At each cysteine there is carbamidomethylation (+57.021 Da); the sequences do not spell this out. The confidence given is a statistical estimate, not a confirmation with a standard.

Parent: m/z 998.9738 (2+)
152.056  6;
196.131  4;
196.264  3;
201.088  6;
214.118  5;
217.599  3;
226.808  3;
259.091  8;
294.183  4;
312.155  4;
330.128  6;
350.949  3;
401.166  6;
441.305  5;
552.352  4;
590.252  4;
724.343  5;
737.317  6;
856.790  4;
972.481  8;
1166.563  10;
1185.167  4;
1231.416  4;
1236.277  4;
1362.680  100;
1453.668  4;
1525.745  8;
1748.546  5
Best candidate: AAAEEYPVDIVDLSDDFK, strong, 90%
Molecular formula: C89H133N19O33 | Theoretical neutral mass: 1995.9313 Da | Explained intensity: 68% | Backbone bonds with an ion: 6 of 17 | Protein match: BTB domain-containing protein (CELE_R10E4.1, Q21899) | Protein's organism: Caenorhabditis elegans | Precursor neutral mass: 1995.933 Da | Residues the ladder does not order: P7-V8, D9-D12, L13-D16, F17-K18
Peak assignments: {"201.088": "internal AE", "214.118": "b3", "259.091": "internal EE", "294.183": "y2", "312.155": "internal PVD", "330.128": "internal AEE", "401.166": "internal AAEE", "724.343": "y6", "1166.563": "y10", "1362.680": "y12", "1525.745": "y13"}

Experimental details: Biological source: Caenorhabditis elegans. RNA pulldown study to find proteins that read 5-methylcytosine (m5C) and its oxidised derivatives (hm5C, hm5Cm, f5C) in C. elegans. Biotinylated RNA baits carrying modified cytosines in single-strand, double-strand and loop contexts were incubated with whole-worm lysates from gravid adults, with beads-only and unmodified-C baits as controls, in biological triplicate. The peptides come from proteins digested with trypsin. Mass spectrometer: Q Exactive. Fragment peaks have been charge-reduced to 1+ wherever their charge could be determined.